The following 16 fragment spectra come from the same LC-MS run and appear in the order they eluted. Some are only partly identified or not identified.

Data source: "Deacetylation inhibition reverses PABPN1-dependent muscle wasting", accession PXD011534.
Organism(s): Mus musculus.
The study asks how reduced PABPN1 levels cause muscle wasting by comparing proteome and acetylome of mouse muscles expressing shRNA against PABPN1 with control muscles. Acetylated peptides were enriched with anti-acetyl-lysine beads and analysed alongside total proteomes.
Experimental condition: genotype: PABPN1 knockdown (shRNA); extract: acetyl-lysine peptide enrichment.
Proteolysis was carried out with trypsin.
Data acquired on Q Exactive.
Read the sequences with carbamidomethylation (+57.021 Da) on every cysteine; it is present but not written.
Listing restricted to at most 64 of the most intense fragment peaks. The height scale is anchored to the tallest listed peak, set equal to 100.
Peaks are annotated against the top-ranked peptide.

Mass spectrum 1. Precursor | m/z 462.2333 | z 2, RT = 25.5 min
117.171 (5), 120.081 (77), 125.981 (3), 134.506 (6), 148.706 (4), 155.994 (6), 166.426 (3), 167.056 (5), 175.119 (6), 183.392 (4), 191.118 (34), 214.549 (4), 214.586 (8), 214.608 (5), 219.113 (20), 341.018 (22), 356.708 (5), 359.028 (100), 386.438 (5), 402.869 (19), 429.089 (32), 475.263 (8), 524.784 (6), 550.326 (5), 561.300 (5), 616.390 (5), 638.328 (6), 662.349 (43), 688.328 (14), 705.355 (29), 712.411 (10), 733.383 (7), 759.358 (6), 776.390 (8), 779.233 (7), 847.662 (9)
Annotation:
  175.119 y1
  475.263 y3
  705.355 y5
  776.390 y6
  219.113 b2
  688.328 y5-NH3
  759.358 y6-NH3
  191.118 a2
  120.081 F immonium
Interpretation: FATEEK(carb)R, probability 85%; or another sequence or form, probability 15%

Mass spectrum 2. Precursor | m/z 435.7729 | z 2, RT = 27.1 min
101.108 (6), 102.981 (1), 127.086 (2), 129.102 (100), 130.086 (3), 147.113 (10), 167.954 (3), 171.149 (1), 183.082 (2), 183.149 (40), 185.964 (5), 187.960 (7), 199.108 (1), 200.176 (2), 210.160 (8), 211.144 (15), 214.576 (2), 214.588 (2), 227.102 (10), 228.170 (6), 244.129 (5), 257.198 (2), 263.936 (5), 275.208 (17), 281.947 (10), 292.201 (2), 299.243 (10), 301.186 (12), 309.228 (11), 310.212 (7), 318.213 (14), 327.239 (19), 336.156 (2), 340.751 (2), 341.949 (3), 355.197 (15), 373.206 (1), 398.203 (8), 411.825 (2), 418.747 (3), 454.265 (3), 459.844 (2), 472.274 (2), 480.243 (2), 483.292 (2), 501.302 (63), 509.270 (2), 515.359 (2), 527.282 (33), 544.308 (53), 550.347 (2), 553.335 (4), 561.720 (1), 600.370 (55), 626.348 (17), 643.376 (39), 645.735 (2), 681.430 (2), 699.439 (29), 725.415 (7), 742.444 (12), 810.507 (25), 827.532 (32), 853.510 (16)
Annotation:
  147.113 y1
  318.213 y2
  544.308 y4
  643.376 y5
  742.444 y6
  228.170 b2
  327.239 b3
  553.335 b5
  129.102 y1-H2O
  130.086 y1-NH3
  301.186 y2-NH3
  527.282 y4-NH3
  626.348 y5-NH3
  725.415 y6-NH3
  210.160 b2-H2O
  211.144 b2-NH3
  309.228 b3-H2O
  310.212 b3-NH3
  101.108 a1
  200.176 a2
  299.243 a3
  398.203 int. PEK(carb)
Interpretation: KVVPEK(carb)K, probability 85%; or KVVPEKK(carb), probability 5%

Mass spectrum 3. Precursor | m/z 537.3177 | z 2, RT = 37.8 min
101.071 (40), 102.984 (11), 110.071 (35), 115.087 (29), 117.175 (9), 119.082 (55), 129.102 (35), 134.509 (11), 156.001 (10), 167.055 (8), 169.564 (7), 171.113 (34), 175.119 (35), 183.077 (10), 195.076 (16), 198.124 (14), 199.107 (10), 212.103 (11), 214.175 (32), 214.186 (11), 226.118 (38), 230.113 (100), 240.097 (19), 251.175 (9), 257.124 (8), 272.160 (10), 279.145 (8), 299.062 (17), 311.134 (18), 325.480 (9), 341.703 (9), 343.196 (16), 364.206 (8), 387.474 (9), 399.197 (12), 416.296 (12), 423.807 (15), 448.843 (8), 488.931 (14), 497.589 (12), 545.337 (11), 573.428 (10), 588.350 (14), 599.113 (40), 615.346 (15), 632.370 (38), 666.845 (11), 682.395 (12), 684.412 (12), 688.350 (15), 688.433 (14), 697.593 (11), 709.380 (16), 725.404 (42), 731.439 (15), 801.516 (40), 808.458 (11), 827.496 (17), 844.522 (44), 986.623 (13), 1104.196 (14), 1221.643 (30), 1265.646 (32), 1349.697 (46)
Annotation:
  545.337 y4
  632.370 y5
  731.439 y6
  844.522 y7
  230.113 b2
  343.196 b3
  129.102 y1-H2O
  615.346 y5-NH3
  827.496 y7-NH3
  212.103 b2-H2O
  101.071 Q immonium
Interpretation: TQLVSNLK(carb)K, probability 90%

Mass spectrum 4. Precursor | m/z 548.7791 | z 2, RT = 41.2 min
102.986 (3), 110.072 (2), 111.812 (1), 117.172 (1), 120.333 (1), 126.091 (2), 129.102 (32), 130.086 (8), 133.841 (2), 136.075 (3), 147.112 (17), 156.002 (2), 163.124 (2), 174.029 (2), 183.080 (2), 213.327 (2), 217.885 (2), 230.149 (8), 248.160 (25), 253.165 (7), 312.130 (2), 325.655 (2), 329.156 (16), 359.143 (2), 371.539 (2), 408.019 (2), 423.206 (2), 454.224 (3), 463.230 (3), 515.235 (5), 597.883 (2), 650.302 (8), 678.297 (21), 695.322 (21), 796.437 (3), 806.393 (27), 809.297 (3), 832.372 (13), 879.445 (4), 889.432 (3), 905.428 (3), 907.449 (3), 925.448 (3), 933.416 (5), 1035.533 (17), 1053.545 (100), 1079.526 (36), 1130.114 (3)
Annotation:
  147.112 y1
  248.160 y2
  329.156 b3
  515.235 b4
  678.297 b5
  129.102 y1-H2O
  130.086 y1-NH3
  230.149 y2-H2O
  312.130 b3-NH3
  650.302 a5
  126.091 K(ac)-NH3 immonium
  136.075 Y immonium
Interpretation: RGDWYK(ac)TK at M+1, probability 85%; or another sequence or form, probability 15%

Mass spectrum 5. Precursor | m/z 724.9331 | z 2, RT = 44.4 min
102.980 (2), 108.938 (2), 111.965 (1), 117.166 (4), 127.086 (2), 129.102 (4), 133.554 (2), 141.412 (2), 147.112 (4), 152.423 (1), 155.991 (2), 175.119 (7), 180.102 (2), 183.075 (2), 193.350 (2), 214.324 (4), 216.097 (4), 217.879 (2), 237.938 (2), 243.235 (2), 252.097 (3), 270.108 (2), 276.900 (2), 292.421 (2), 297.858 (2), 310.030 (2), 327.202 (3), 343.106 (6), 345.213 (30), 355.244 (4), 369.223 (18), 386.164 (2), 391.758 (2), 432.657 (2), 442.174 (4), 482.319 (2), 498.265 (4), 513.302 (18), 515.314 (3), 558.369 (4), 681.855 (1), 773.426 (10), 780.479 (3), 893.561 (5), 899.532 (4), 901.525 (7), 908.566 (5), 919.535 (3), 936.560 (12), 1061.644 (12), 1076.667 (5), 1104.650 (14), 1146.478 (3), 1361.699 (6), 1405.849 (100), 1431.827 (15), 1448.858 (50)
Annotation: -
Interpretation: no confident match

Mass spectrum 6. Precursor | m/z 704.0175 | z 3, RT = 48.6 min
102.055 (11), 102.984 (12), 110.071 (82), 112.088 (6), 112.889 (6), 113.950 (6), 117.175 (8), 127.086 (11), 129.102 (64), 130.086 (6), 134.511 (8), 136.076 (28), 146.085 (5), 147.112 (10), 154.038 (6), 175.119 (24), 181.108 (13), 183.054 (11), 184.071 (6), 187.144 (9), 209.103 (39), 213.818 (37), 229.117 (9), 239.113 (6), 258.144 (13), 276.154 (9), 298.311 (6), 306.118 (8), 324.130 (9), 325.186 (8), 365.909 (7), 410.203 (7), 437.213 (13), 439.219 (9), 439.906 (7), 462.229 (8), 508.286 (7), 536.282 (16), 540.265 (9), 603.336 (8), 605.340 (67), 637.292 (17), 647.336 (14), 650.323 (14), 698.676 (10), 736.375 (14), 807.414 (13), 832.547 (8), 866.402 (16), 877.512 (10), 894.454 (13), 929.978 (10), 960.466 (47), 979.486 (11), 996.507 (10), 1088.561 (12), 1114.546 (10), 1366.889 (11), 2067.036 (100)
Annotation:
  147.112 y1
  276.154 y2
  439.219 y3
  540.265 y4
  960.466 y7
  209.103 b2
  324.130 b3
  437.213 b4
  536.282 b5
  650.323 b6
  866.402 b8
  979.486 b9
  129.102 y1-H2O
  130.086 y1-NH3
  258.144 y2-H2O
  306.118 b3-H2O
  181.108 a2
  508.286 a5
  102.055 E immonium
  110.071 H immonium
  136.076 Y immonium
Interpretation: HADLVNSELK(ac)YKETYEK at M+1, probability 98%

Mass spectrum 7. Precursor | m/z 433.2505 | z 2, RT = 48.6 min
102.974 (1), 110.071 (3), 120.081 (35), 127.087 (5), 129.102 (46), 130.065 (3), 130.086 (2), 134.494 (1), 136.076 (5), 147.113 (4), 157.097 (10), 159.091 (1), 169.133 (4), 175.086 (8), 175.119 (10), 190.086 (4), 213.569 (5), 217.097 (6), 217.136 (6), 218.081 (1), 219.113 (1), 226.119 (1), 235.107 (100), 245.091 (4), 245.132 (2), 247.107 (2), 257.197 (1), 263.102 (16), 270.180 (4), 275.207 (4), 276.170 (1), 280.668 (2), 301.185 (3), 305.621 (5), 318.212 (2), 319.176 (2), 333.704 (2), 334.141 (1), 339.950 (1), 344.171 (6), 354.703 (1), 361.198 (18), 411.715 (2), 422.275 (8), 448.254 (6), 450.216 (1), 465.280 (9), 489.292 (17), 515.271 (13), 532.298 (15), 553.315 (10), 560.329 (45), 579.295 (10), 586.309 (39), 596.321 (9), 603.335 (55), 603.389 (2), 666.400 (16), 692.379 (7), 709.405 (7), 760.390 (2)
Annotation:
  147.113 y1
  318.212 y2
  465.280 y3
  596.321 y4
  709.405 y5
  157.097 b2
  270.180 b3
  130.086 y1-NH3
  301.185 y2-NH3
  448.254 y3-NH3
  579.295 y4-NH3
  692.379 y5-NH3
  129.102 a2
  450.216 int. MFK(carb)
  120.081 F immonium
Interpretation: GVLMFK(carb)K, probability 75%; or another sequence or form, probability 25%

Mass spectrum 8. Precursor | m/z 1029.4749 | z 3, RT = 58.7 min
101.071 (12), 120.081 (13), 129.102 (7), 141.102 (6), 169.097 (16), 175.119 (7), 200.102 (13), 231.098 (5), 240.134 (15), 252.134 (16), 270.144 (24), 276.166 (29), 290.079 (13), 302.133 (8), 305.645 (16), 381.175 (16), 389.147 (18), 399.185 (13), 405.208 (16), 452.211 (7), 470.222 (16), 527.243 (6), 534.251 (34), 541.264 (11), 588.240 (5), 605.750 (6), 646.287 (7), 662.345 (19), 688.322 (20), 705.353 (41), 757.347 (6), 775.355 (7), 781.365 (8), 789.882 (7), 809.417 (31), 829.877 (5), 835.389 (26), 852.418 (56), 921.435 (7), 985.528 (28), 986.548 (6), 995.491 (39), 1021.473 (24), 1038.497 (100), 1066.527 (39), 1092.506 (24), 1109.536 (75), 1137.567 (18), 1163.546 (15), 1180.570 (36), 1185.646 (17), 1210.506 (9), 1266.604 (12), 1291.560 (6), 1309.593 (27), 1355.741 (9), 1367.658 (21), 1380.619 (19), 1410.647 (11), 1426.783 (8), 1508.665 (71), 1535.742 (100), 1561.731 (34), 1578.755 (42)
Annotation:
  175.119 y1
  276.166 y2
  405.208 y3
  534.251 y4
  705.353 y5
  852.418 y6
  1038.497 y7
  1109.536 y8
  1180.570 y9
  1410.647 y11
  1578.755 y13
  789.882 y13²⁺
  921.435 b8
  1210.506 b10
  605.750 b10²⁺
  1380.619 b12
  1508.665 b13
  688.322 y5-NH3
  835.389 y6-NH3
  1021.473 y7-NH3
  1092.506 y8-NH3
  1163.546 y9-NH3
  1561.731 y13-NH3
  781.365 y13-NH3²⁺
  240.134 b2-H2O
  527.243 b5-H2O
  775.355 b7-H2O
  452.211 b8-H2O²⁺
  1291.560 b11-H2O
  646.287 b11-H2O²⁺
  829.877 b15-H2O²⁺
  141.102 int. PA-CO
  169.097 int. PA
  200.102 int. AQ
  231.098 int. TE
  252.134 int. PAT-H2O
  270.144 int. PAT
  290.079 int. CE
  302.133 int. ATE
  389.147 int. CEV
  399.185 int. PATE
  470.222 int. PATEA
  541.264 int. PATEAA
  101.071 Q immonium
  120.081 F immonium
Interpretation: EKESATFQCEVAQPATEAAWFK(carb)EETR, probability 90%

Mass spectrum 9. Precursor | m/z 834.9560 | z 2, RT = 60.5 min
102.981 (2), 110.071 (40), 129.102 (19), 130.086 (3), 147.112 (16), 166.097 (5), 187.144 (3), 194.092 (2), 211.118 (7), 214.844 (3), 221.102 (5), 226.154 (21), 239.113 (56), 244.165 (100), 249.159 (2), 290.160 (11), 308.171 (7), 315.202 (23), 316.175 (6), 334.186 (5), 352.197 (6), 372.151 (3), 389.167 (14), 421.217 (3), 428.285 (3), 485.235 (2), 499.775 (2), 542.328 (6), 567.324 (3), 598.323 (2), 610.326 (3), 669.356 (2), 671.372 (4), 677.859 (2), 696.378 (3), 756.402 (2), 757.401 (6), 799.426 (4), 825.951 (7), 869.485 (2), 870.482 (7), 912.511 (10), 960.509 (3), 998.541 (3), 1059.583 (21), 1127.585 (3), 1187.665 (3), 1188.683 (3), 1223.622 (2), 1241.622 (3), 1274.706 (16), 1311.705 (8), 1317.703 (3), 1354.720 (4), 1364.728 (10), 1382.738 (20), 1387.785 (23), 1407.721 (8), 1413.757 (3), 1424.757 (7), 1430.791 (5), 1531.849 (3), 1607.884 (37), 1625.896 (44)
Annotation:
  147.112 y1
  244.165 y2
  315.202 y3
  428.285 y4
  542.328 y5
  671.372 y6
  799.426 y7
  912.511 y8
  1059.583 y9
  1317.703 y11
  1430.791 y12
  1531.849 y13
  239.113 b2
  352.197 b3
  610.326 b5
  757.401 b6
  870.482 b7
  998.541 b8
  499.775 b8²⁺
  1127.585 b9
  1241.622 b10
  1354.720 b11
  677.859 b11²⁺
  129.102 y1-H2O
  130.086 y1-NH3
  226.154 y2-H2O
  1413.757 y12-NH3
  221.102 b2-H2O
  334.186 b3-H2O
  421.217 b4-H2O
  1223.622 b10-H2O
  1407.721 b12-H2O
  211.118 a2
  825.951 parent-H2O²⁺
  372.151 int. QEN
  485.235 int. LQEN
  110.071 H immonium
Interpretation: HTISK(carb)FLQENLAPK, probability 90%

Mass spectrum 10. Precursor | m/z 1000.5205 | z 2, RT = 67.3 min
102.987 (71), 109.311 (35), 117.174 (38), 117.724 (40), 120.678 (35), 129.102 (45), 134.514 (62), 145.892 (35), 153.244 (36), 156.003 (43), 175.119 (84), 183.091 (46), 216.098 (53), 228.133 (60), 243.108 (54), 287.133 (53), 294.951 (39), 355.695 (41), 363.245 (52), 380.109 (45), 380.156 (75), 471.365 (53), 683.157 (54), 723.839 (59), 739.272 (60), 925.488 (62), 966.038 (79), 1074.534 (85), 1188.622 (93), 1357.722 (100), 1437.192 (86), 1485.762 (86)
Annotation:
  175.119 y1
  1074.534 y8
  1357.722 y11
  243.108 b2
  287.133 int. NAT
Interpretation: QNATVQGLIQGK(ac)SYFFR at M+1, probability 65%; or another sequence or form, probability 35%

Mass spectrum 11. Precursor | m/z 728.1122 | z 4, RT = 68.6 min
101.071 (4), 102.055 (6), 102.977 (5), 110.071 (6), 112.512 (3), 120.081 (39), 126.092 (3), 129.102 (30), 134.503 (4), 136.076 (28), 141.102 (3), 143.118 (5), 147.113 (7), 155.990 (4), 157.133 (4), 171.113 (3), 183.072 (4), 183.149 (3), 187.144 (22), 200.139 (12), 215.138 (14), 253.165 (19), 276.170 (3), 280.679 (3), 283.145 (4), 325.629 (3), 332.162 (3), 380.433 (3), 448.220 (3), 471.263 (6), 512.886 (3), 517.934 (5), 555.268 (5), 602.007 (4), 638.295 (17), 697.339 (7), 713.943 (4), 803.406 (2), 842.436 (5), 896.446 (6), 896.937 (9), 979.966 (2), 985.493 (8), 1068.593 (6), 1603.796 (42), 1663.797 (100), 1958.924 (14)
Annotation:
  638.295 y4
  697.339 y11²⁺
  1603.796 y13
  896.446 y15²⁺
  215.138 b2
  803.406 b21³⁺
  187.144 a2
  101.071 Q immonium
  102.055 E immonium
  110.071 H immonium
  120.081 F immonium
  126.092 K(ac)-NH3 immonium
  136.076 Y immonium
  143.118 K(ac) immonium
Interpretation: LTEK(ac)QAQYLGMPINGPFKPDHYRY at M+1, probability 20%; or LTEK(ac)QAQ(deam)YLGMPINGPFKPDHYRY, probability 20%; or LTEK(ac)Q(deam)AQYLGMPINGPFKPDHYRY, probability 15%; or another sequence or form, probability 45%

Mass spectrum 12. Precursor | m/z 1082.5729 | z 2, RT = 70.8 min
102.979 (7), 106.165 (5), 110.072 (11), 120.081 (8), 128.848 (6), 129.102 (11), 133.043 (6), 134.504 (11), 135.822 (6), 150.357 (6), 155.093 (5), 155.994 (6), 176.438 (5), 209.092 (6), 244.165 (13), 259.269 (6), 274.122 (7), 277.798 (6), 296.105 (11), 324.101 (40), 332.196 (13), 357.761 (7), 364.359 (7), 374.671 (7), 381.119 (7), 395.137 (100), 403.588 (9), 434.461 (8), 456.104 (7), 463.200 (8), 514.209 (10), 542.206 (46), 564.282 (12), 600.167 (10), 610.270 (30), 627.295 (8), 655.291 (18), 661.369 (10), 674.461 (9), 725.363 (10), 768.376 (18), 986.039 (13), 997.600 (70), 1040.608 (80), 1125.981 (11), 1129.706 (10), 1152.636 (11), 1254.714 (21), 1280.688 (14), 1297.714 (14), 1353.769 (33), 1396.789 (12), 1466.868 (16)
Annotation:
  1040.608 y9
  1297.714 y11
  1396.789 y12
  324.101 b2
  395.137 b3
  542.206 b4
  655.291 b5
  768.376 b6
  1152.636 y10-NH3
  1280.688 y11-NH3
  133.043 a1
  296.105 a2
  514.209 a4
  627.295 a5
  332.196 int. AFL
  120.081 F immonium
Interpretation: CYAFLLVQEPAQIIEKAK(carb), probability 15%; or CYAFLLVQEPAQIIEK(carb)AK, probability 10%; or another sequence or form, probability 75%

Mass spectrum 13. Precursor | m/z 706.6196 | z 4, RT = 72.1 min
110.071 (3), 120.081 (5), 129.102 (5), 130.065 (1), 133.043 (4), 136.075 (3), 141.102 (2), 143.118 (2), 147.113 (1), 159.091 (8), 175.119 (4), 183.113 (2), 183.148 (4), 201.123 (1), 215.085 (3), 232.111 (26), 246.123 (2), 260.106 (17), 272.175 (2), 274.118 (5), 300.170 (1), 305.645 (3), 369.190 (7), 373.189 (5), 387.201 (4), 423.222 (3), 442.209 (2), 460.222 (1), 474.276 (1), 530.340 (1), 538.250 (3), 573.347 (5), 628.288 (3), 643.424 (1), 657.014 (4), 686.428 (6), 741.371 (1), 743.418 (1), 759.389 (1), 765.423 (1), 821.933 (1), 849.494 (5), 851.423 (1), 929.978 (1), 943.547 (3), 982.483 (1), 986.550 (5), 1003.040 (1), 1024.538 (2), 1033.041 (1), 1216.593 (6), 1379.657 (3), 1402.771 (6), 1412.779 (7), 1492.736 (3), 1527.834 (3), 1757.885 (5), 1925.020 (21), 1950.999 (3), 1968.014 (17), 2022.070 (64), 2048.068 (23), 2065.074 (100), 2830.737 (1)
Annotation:
  175.119 y1
  474.276 y3
  573.347 y4
  686.428 y5
  849.494 y6
  986.550 y7
  1527.834 y13
  821.933 y14²⁺
  1757.885 y15
  1968.014 y17
  2065.074 y18
  1033.041 y18²⁺
  260.106 b2
  373.189 b3
  460.222 b4
  759.389 b6
  1950.999 y17-NH3
  1024.538 y18-NH3²⁺
  442.209 b4-H2O
  628.288 b5-H2O
  741.371 b6-H2O
  133.043 a1
  232.111 a2
  183.113 int. LS-H2O
  201.123 int. LS
  246.123 int. SW-CO
  272.175 int. WL-CO
  274.118 int. SW
  300.170 int. WL
  369.190 int. LSW-H2O
  387.201 int. LSW
  423.222 int. PPLD
  538.250 int. PPLDD
  110.071 H immonium
  136.075 Y immonium
  159.091 W immonium
Interpretation: CVLSWLPPLDDGGAKIDHYIVQK(carb)R, probability 90%

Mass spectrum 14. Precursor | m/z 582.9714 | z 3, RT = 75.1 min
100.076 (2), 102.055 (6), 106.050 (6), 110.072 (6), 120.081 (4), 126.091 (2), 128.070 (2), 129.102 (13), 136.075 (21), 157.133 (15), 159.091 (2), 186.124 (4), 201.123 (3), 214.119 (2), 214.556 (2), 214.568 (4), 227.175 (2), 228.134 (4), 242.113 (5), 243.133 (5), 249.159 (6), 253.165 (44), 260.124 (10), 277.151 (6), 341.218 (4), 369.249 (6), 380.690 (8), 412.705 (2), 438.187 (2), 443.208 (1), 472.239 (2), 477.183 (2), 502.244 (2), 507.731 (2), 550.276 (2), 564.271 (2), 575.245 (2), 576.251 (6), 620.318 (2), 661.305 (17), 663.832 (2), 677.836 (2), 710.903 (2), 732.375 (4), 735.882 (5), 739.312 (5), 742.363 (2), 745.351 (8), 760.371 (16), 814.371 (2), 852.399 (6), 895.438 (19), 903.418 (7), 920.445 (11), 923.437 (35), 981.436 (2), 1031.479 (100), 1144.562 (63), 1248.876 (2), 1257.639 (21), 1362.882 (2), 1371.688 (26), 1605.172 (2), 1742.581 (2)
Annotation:
  106.050 y1
  438.187 b3
  575.245 b4
  745.351 b6
  903.418 b8
  1031.479 b9
  1144.562 b10
  1257.639 b11
  1371.688 b12
  735.882 b13²⁺
  472.239 y4-NH3
  814.371 b7-H2O
  443.208 b8-H2O²⁺
  507.731 b9-NH3²⁺
  564.271 b10-NH3²⁺
  620.318 b11-H2O²⁺
  677.836 b12-NH3²⁺
  186.124 int. NV-CO
  201.123 int. LS
  214.119 int. NV
  227.175 int. IL
  228.134 int. LN
  341.218 int. ILN
  110.072 H immonium
  126.091 K(ac)-NH3 immonium
  159.091 W immonium
  576.251 b4+i
Interpretation: NWHHGLSAQILNVK(ac)S at M+1, probability 99%

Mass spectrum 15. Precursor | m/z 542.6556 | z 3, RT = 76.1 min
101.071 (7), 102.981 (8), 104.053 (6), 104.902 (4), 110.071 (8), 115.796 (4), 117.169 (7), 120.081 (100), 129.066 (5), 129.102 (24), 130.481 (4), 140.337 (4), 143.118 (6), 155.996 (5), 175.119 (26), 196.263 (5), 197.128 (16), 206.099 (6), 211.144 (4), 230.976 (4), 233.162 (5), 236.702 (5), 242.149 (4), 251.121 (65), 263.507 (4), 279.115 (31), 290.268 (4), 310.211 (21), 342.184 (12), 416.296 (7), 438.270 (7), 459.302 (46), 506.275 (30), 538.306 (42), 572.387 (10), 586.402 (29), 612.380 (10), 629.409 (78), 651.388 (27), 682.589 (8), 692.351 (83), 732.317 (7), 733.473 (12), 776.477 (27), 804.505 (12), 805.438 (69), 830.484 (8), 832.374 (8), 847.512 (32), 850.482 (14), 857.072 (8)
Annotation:
  175.119 y1
  459.302 y3
  572.387 y4
  629.409 y5
  776.477 y6
  847.512 y7
  342.184 b3
  538.306 b5
  651.388 b6
  850.482 b8
  612.380 y5-NH3
  830.484 y7-NH3
  197.128 int. PV
  211.144 int. PI
  242.149 int. IQ
  310.211 int. IPV
  438.270 int. PVIQ
  101.071 Q immonium
  104.053 M immonium
  120.081 F immonium
Interpretation: MPIPVIQAFGILK(carb)R, probability 90%

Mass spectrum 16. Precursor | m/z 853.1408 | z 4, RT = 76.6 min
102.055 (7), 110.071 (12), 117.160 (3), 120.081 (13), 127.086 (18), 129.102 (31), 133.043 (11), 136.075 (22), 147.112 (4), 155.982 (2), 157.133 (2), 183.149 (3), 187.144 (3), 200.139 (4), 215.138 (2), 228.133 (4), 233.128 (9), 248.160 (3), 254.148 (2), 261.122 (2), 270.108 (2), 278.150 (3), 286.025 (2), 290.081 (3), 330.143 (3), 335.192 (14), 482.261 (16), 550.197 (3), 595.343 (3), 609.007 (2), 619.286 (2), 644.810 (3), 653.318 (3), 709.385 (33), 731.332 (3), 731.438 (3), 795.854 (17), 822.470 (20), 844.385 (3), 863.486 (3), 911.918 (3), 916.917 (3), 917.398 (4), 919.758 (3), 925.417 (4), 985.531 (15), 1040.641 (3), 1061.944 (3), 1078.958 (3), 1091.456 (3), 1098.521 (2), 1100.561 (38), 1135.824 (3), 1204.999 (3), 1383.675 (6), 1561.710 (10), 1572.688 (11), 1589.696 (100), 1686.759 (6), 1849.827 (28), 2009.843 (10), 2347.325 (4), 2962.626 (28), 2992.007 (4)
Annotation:
  147.112 y1
  248.160 y2
  335.192 y3
  482.261 y4
  595.343 y5
  709.385 y6
  822.470 y7
  985.531 y8
  1100.561 y9
  644.810 b11²⁺
  1589.696 b14
  1686.759 b15
  1849.827 b16
  925.417 b16²⁺
  2009.843 b17
  129.102 y1-H2O
  1572.688 b14-NH3
  1561.710 a14
  200.139 int. IN-CO
  228.133 int. IN
  233.128 int. PY-CO
  261.122 int. PY
  290.081 int. CE
  550.197 int. EPYC
  102.055 E immonium
  110.071 H immonium
  120.081 F immonium
  133.043 C(cam) immonium
  136.075 Y immonium
Interpretation: KPFGNSLFHMEDGEPYCEK(ac)DYINLFSTK at M+1, probability 99%